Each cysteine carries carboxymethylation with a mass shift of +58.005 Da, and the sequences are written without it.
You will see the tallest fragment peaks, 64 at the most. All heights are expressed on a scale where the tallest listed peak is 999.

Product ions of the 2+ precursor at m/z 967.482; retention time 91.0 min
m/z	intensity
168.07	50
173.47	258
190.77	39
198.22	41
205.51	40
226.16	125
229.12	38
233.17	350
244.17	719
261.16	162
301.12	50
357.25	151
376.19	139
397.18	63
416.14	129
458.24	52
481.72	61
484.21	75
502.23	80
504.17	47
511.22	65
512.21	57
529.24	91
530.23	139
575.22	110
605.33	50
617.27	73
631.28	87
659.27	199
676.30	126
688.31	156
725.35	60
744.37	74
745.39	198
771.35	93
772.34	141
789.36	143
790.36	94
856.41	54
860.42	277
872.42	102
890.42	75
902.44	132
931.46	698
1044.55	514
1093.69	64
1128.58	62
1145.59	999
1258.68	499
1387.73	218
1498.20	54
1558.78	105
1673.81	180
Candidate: FLDGNELTLADCNLLPK (almost certain, 99%)
Theoretical neutral mass: 1932.9503 Da; Bond coverage: 11 of 16; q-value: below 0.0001; Organism: Mus musculus
Fragment ions: 1145.59 = y10, 244.17 = y2, 931.46 = y8, 1044.55 = y9, 1258.68 = y11, 233.17 = a2, 860.42 = y7, 1387.73 = y12, 659.27 = b6-NH3, 745.39 = y6, 1673.81 = y15, 261.16 = b2, 357.25 = y3, 772.34 = b7-NH3, 376.19 = b3, 530.23 = b5-NH3, 416.14 = int. DGNE, 676.30 = b6, 226.16 = y2-H2O, 1558.78 = y14, 872.42 = b8-H2O, 529.24 = b5-H2O, 502.23 = int. CNLL, 890.42 = b8, 1128.58 = y10-NH3, 301.12 = int. GNE, 229.12 = int. LD

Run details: Origin (species): Mus musculus. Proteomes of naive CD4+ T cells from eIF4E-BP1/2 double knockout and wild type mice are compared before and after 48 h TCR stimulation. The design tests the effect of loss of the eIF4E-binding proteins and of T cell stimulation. The sample: material: CD4+ T cells. Digestion of the proteins employed trypsin. MS/MS acquired on Orbitrap Fusion.